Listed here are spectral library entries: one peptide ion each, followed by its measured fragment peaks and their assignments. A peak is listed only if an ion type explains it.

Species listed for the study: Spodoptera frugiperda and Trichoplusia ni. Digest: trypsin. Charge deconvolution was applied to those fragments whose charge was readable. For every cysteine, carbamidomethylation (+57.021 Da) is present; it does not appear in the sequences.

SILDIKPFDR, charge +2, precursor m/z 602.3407
```
{120.080, 3} <imm. F>
{173.129, 42} <a2>
{175.119, 11} <y1>
{201.124, 33} <b2>
{314.207, 3} <b3>
{388.225, 2} <y6++>
{429.235, 10} <b4>
{445.740, 7} <y7++>
{534.267, 41} <y4>
{662.365, 22} <y5>
{775.450, 24} <y6>
{890.471, 41} <y7>
{1003.557, 64} <y8>
{1203.675, 100} <precursor>
```
Estimated probability: 0.99

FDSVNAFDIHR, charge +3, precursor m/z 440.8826
```
{120.081, 100} <imm. F>
{159.113, 23} <internal-SV-CO>
{175.119, 28} <y1>
{187.108, 6} <internal-SV>
{203.066, 6} <internal-DS>
{235.109, 14} <a2>
{263.102, 16} <b2>
{312.178, 12} <y2>
{425.264, 28} <y3>
{540.287, 36} <y4>
{687.357, 46} <y5>
{758.396, 26} <y6>
{855.422, 6} <y7-NH3>
{872.437, 50} <y7>
```
Estimated probability: 0.99

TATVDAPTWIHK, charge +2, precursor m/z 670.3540
```
{129.102, 8} <y1-H2O>
{145.098, 30} <a2>
{147.113, 8} <y1>
{173.093, 37} <b2>
{173.129, 31} <internal-TV-CO>
{201.123, 8} <internal-TV>
{256.128, 33} <b3-H2O>
{266.162, 8} <y2-H2O>
{274.140, 23} <b3>
{284.170, 37} <y2>
{316.152, 15} <internal-TVD>
{355.196, 6} <b4-H2O>
{385.186, 6} <internal-PTW>
{391.221, 6} <y6++>
{397.257, 8} <y3>
{470.228, 6} <b5-H2O>
{781.438, 76} <y6>
{852.473, 44} <y7>
{967.498, 100} <y8>
{1066.569, 32} <y9>
{1167.613, 30} <y10>
```
Estimated probability: 0.99